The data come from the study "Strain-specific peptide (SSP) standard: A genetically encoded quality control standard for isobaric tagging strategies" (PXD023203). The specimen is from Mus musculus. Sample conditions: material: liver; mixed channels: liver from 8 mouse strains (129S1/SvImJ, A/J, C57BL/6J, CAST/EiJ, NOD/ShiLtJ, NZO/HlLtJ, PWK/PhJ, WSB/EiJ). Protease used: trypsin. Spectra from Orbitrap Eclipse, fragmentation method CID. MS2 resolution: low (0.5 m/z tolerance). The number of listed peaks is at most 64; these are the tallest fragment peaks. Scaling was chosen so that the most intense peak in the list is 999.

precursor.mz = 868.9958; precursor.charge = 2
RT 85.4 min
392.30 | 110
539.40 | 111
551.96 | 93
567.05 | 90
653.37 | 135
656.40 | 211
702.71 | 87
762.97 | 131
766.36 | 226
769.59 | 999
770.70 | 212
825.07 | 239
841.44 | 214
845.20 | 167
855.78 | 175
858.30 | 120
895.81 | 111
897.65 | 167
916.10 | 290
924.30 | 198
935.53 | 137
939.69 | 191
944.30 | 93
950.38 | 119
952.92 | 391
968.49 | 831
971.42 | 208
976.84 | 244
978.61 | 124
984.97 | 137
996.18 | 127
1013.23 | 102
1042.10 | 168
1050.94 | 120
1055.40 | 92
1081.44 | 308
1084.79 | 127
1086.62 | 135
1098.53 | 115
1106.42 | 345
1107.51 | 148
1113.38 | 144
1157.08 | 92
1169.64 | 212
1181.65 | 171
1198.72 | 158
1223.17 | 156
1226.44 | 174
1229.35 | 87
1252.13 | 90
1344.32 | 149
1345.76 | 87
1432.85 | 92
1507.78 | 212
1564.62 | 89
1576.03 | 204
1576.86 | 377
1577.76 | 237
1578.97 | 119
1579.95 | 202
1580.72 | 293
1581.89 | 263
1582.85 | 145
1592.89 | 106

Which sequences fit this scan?
(tmtpro)-SFNISDIPVTAIR - 0.99

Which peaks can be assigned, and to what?
392.30 b_1, 539.40 b_2, 653.37 b_3, 656.40 y_6, 766.36 b_4, 769.59 y_7, 770.70 y_7 isotope, 950.38 b_6-H2O, 968.49 b_6, 971.42 y_9, 1081.44 b_7, 1084.79 y_10, 1181.65 y_11-NH3, 1198.72 y_11, 1345.76 y_12

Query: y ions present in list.
y6, y7, y9, y10, y11 and y12.

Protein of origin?
Dimethylglycine dehydrogenase, mitochondrial (Dmgdh, Q9DBT9), residues 654 to 666.

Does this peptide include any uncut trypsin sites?
It has none.